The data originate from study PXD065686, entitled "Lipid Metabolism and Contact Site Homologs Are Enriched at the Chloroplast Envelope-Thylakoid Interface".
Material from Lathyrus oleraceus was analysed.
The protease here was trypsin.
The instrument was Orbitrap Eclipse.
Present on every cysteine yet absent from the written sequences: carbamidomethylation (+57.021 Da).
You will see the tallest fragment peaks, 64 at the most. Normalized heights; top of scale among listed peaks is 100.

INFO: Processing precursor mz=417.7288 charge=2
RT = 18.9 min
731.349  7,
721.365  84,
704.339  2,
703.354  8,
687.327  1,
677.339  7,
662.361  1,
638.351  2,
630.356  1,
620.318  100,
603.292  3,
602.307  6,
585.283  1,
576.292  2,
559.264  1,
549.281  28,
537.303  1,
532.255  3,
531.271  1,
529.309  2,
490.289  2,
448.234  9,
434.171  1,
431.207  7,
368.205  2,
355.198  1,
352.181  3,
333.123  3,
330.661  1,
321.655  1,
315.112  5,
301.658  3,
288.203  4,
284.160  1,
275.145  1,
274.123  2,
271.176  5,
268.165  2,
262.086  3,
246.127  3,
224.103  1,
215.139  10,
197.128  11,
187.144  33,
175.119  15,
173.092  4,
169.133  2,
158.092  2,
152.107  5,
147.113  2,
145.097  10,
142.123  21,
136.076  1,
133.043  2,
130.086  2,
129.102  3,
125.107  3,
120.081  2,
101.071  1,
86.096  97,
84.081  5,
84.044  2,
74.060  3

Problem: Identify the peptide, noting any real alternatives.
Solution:
#1 ITATCIR | 0.99

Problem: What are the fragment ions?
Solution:
- imm T, 74.06
- imm L/I, 86.10
- imm C(cam), 133.04
- TA-CO internal, 145.10
- y1-NH3, 158.09
- TA internal, 173.09
- y1, 175.12
- a2, 187.14
- b2-H2O, 197.13
- b2, 215.14
- CI-CO internal, 246.13
- TC internal, 262.09
- b3-H2O, 268.17
- y2-NH3, 271.18
- CI internal, 274.12
- y4++, 275.15
- y2, 288.20
- y5-H2O++, 301.66
- ATC-H2O internal, 315.11
- ATC internal, 333.12
- y6-H2O++, 352.18
- y3-NH3, 431.21
- TATC internal, 434.17
- y3, 448.23
- y4-H2O, 531.27
- y4-NH3, 532.26
- y4, 549.28
- y5-H2O, 602.31
- y5-NH3, 603.29
- y5, 620.32
- y6-H2O, 703.35
- y6-NH3, 704.34
- y6, 721.37